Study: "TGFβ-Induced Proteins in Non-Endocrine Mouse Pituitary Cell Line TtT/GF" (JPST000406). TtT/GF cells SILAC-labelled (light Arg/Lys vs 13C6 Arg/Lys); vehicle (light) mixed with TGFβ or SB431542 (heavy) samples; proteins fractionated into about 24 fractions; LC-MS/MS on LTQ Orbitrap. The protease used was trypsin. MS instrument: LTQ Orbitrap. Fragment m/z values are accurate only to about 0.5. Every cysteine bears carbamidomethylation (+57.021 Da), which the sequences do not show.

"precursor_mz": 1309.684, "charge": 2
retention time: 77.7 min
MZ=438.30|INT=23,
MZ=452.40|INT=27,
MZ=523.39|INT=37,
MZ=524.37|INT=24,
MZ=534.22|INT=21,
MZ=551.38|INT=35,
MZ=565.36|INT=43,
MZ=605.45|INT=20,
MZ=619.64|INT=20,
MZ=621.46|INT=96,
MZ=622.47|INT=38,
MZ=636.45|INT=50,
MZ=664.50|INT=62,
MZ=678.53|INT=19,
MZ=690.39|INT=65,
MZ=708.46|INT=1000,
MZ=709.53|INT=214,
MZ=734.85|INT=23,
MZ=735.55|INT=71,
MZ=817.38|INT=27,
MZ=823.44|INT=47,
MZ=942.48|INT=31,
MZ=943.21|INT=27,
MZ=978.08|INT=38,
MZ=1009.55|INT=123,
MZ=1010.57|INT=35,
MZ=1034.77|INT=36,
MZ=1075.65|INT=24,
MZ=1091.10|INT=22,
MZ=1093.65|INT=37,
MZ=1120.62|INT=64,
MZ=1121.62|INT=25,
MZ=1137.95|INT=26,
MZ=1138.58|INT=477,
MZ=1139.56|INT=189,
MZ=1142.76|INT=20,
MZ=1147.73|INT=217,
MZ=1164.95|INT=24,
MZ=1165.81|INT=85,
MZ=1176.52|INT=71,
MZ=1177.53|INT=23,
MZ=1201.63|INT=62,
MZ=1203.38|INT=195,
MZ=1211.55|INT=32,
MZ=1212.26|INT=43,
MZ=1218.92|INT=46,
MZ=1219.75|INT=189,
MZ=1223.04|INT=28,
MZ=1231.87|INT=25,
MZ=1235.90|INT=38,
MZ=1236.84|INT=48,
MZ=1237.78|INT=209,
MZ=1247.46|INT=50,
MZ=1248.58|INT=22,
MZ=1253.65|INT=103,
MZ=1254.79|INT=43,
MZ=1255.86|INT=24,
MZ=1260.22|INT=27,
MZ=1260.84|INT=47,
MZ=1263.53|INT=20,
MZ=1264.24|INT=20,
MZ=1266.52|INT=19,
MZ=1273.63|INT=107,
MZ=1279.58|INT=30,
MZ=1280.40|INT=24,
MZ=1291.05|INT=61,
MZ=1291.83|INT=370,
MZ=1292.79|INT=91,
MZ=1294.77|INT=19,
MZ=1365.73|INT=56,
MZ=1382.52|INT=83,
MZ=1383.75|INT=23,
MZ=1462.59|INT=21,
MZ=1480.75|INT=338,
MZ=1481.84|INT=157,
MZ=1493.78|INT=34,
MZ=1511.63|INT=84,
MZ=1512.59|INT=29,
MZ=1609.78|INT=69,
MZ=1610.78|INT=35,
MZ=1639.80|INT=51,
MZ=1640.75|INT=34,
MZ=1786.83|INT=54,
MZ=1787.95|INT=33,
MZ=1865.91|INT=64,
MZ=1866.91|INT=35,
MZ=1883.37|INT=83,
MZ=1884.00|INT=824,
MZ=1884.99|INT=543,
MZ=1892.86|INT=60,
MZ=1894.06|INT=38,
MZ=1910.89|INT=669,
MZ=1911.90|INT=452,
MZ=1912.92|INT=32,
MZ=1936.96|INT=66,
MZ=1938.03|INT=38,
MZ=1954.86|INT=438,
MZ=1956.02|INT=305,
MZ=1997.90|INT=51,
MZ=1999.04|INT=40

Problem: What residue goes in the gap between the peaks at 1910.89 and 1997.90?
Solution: A residue mass of 87.03, that of serine (S), matches the observed gap of 87.01.

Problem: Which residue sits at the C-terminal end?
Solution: That is arginine (R).

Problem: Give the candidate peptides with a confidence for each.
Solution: VPQLLIAPFKEEDEWDSPHIVR [confident, 99%]

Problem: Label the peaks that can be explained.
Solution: 438.30: b4, 523.39: a5, 534.22: b5-NH3, 551.38: b5, 621.46: y5, 622.47: y5 M+1, 636.45: a6, 664.50: b6, 690.39: y6-H2O, 708.46: y6, 709.53: y6 M+1, 735.55: b7, 823.44: y7, 942.48: y15²⁺, 978.08: y16²⁺, 1009.55: y8, 1010.57: y8 M+1, 1091.10: y18²⁺, 1120.62: y9-H2O, 1138.58: y9, 1139.56: y9 M+1, 1147.73: y19²⁺, 1219.75: b11-NH3, 1236.84: b11, 1253.65: y10, 1254.79: y10 M+1, 1260.22: y21²⁺, 1382.52: y11, 1480.75: b13, 1481.84: b13 M+1, 1493.78: y12-H2O, 1511.63: y12, 1512.59: y12 M+1, 1609.78: b14, 1610.78: b14 M+1, 1639.80: y13, 1640.75: y13 M+1, 1786.83: y14, 1787.95: y14 M+1, 1865.91: y15-H2O, 1884.00: y15, 1884.99: y15 M+1, 1892.86: b16-H2O, 1910.89: b16, 1911.90: b16 M+1, 1936.96: y16-H2O, 1954.86: y16, 1956.02: y16 M+1, 1997.90: b17, 1999.04: b17 M+1

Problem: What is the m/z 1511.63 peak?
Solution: The signal at m/z 1511.63 corresponds to y12, namely the last 12 residues (EEDEWDSPHIVR), charge 1+.